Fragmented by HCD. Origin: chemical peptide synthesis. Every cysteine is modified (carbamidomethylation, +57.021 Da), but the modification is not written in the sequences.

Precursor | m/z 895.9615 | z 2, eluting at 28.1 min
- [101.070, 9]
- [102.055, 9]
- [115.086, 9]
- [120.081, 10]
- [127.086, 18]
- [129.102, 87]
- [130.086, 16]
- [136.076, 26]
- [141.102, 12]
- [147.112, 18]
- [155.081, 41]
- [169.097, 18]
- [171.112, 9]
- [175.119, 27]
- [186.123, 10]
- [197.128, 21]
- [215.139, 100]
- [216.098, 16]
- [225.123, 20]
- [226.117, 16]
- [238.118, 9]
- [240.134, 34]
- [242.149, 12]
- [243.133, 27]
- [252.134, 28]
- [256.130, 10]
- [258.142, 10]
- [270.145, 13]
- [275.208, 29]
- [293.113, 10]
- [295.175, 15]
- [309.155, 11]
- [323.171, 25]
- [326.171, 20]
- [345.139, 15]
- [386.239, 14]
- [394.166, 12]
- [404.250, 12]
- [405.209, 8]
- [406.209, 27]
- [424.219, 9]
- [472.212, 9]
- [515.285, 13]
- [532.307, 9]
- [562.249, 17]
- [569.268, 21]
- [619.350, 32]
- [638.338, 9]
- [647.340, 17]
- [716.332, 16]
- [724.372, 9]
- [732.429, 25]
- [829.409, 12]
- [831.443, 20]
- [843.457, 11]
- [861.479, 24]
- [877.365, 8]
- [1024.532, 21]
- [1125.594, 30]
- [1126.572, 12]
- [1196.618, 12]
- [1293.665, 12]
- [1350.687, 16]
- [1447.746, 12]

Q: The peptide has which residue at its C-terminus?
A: It is lysine (K).

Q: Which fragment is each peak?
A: imm(Q) = 101.070, a1 = 102.055, internal PG-CO = 127.086, y1-H2O = 129.102, y1-NH3 = 130.086, imm(Y) = 136.076, internal PA-CO = 141.102, y1 = 147.112, internal PG = 155.081, internal PA = 169.097, a2 = 215.139, internal SQ = 216.098, b2-H2O = 225.123, internal GPA = 226.117, internal TPG-H2O = 238.118, b2 = 243.133, internal PGP = 252.134, internal TPG = 256.130, internal PAT = 270.145, y2 = 275.208, internal YE = 293.113, internal PGPA = 323.171, b3-H2O = 326.171, internal SQE = 345.139, y3-H2O = 386.239, y3 = 404.250, internal PGPAT = 424.219, y4-NH3 = 515.285, y4 = 532.307, internal PATYE = 562.249, y5 = 619.350, y11-H2O²⁺ = 638.338, y11²⁺ = 647.340, y13²⁺ = 724.372, y6 = 732.429, y15²⁺ = 831.443, y7-H2O = 843.457, y7 = 861.479, y8 = 1024.532, y9 = 1125.594, y10 = 1196.618, y11 = 1293.665, y12 = 1350.687, y13 = 1447.746

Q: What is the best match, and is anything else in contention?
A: EITPGPATYEISQEKK (confidence 99%)